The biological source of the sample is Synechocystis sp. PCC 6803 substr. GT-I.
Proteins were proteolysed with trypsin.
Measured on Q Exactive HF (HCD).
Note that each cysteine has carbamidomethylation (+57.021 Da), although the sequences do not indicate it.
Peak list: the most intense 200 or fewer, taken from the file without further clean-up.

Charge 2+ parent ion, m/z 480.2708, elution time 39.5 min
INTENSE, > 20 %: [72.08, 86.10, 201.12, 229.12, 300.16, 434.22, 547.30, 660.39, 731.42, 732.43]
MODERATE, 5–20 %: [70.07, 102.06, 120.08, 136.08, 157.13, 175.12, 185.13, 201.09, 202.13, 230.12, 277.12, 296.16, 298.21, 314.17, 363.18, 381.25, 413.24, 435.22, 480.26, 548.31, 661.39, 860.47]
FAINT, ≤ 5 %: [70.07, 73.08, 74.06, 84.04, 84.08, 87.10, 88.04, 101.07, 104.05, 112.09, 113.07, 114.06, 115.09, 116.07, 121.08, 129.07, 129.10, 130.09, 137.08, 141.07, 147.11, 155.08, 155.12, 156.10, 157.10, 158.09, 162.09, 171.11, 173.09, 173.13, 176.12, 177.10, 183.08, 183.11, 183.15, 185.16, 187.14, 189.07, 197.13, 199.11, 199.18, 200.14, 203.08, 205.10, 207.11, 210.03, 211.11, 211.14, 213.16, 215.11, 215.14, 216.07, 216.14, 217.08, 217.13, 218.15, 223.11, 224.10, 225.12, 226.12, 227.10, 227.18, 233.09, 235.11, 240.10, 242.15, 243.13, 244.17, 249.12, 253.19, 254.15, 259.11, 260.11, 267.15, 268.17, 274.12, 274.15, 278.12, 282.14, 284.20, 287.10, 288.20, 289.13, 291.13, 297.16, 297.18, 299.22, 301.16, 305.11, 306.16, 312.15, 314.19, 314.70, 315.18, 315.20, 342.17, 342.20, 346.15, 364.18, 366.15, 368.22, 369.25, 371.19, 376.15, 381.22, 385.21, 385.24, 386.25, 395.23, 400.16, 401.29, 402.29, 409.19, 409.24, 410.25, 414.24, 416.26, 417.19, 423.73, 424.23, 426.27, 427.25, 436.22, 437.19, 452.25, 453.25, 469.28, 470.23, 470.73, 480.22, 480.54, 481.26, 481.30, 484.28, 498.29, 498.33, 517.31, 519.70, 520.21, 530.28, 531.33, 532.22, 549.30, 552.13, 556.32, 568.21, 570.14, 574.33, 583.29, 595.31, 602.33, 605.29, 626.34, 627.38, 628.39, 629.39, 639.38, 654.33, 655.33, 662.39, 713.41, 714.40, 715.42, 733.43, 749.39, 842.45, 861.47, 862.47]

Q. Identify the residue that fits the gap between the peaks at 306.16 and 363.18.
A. The peaks are 57.02 apart, matching glycine (G) with residue mass 57.02.

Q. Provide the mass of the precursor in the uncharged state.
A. Mass (neutral) 958.527 Da, computed as (m/z − 1.00728) × 2.

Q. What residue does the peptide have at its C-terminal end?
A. Arginine, written R.

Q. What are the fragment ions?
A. y1+ 175.12 | y2+ 306.16 | y3+ 363.18 | y4+ 434.22 | y5+ 547.30 | y5++ 274.15 | y6+ 660.39 | y7+ 731.42 | y8+ 860.47 | b2+ 229.12 | b3+ 300.16 | b4+ 413.24 | y1-NH3+ 158.09 | y2-NH3+ 289.13 | y3-NH3+ 346.15 | y4-NH3+ 417.19 | y5-NH3+ 530.28 | y7-NH3+ 714.40 | y8-H2O+ 842.45 | b2-H2O+ 211.11 | b3-H2O+ 282.14 | b4-H2O+ 395.23 | a2+ 201.12 | a4+ 385.24 | AG-CO internal 101.07 | AG internal 129.07 | AL-CO internal 157.13 | EA-CO internal 173.09 | EA-H2O internal 183.08 | AL internal 185.13 | GM internal 189.07 | LL-CO internal 199.18 | EA internal 201.09 | LL internal 227.18 | LAG internal 242.15 | AGM internal 260.11 | EAL-H2O internal 296.16 | ALL internal 298.21 | EAL internal 314.17 | ALLA internal 369.25 | EALL internal 427.25 | immonium V 72.08 | immonium E-H2O 84.04 | immonium L/I 86.10 | immonium E 102.06 | immonium M 104.05 | immonium R-NH3 112.09 | immonium V isotope 73.08 | immonium L/I isotope 87.10 | y1+ isotope 176.12 | a2+ isotope 202.13 | b2+ isotope 230.12 | EAL-H2O internal isotope 297.16 | ALL internal isotope 299.22 | b3+ isotope 301.16 | EAL internal isotope 315.18 | y3+ isotope 364.18 | a4+ isotope 386.25 | b4+ isotope 414.24 | y4+ isotope 435.22 | y4+ 2nd isotope 436.22 | y5+ isotope 548.31 | y6+ isotope 661.39 | y6+ 2nd isotope 662.39 | y7+ isotope 732.43 | y7+ 2nd isotope 733.43 | y8+ isotope 861.47 | y8+ 2nd isotope 862.47

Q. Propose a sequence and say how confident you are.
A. VEALLAGMR - 99%